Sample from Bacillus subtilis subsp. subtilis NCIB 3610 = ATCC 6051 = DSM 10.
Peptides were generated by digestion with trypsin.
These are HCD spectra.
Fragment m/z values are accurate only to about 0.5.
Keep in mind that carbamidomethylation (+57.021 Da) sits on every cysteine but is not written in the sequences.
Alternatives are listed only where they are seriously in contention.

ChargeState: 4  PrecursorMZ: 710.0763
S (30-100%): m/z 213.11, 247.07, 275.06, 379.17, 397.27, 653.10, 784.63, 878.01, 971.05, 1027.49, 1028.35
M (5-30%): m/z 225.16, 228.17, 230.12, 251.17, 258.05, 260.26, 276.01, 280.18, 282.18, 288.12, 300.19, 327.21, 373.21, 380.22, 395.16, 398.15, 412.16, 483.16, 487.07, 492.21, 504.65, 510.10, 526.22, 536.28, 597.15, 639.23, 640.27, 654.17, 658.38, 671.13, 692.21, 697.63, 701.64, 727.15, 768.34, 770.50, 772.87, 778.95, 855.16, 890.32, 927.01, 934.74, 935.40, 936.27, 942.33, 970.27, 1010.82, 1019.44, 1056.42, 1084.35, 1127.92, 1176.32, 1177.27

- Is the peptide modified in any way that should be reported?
  No, nothing to report.

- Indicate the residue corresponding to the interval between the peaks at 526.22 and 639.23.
  The observed gap, 113.01, agrees with the residue mass of leucine or isoleucine (L/I), 113.08.

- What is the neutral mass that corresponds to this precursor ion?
  With 1.00728 as the proton mass, (m/z − 1.00728) × 4 = 2836.276 Da.

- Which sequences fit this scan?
  1) NCPDPSLNANSQSHPEFSSELEHIK (very strong)

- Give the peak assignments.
  260.26 y2 | 397.27 y3 | 526.22 y4 | 639.23 y5 | 768.34 y6 | 942.33 y8 | 658.38 y11²⁺ | 727.15 y12²⁺ | 770.50 y13²⁺ | 878.01 y15²⁺ | 935.40 y16²⁺ | 970.27 y17²⁺ | 1027.49 y18²⁺ | 1084.35 y19²⁺ | 1127.92 y20²⁺ | 1176.32 y21²⁺ | 784.63 y21³⁺ | 275.06 b2 | 487.07 b4 | 671.13 b6 | 379.17 y3-H2O | 258.05 b2-NH3 | 653.10 b6-H2O | 247.07 a2 | 855.16 y23³⁺ or y7 | 398.15 y3 M+1